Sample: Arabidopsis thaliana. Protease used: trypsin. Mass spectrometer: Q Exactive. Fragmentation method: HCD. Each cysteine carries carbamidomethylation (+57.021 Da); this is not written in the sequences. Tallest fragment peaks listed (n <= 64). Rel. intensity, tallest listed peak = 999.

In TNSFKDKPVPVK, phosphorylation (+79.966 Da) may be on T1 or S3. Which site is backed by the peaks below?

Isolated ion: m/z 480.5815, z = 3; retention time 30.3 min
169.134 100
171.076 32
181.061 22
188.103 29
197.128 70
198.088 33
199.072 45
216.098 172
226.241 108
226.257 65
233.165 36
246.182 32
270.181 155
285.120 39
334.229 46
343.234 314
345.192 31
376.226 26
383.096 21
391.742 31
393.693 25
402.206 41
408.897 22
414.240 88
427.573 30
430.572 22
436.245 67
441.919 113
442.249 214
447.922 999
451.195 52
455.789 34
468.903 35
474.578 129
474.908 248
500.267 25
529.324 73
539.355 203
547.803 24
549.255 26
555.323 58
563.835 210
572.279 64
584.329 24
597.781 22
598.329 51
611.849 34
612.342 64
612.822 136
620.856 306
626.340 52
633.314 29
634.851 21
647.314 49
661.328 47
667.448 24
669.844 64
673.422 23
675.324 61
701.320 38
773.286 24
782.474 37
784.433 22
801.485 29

Ion evidence (b_2 at 216.098, y_10^2 at 612.822 and y_11^2 at 669.844) fits S3, not T1. S3 is the site: TNS(+79.97)FKDKPVPVK.

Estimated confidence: almost certain
Identified fragments: y_2 246.182, y_3 343.234, y_5 539.355, y_5^2 270.181, y_6 667.448, y_6^2 334.229, y_7 782.474, y_7^2 391.742, y_8^2 455.789, y_9^2 529.324, y_10^2 612.822, y_11^2 669.844, b_2 216.098, b_3 383.096, b_6 773.286, b_7^2 451.195, b_9^2 549.255, b_10^2 597.781, b_11^2 647.314, y_10-H3PO4^2 563.835, y_11-H3PO4^2 620.856, y_11-NH3^2 661.328, b_2-H2O 198.088, b_2-NH3 199.072, b_3-H3PO4 285.120, b_7-H3PO4^2 402.206, b_9-H3PO4^2 500.267, b_11-H3PO4^2 598.329, a_2 188.103, p-H3PO4^3 447.922, p-H2O^3 474.578, p-NH3^3 474.908, int(PV-CO) 169.134, int(PV) 197.128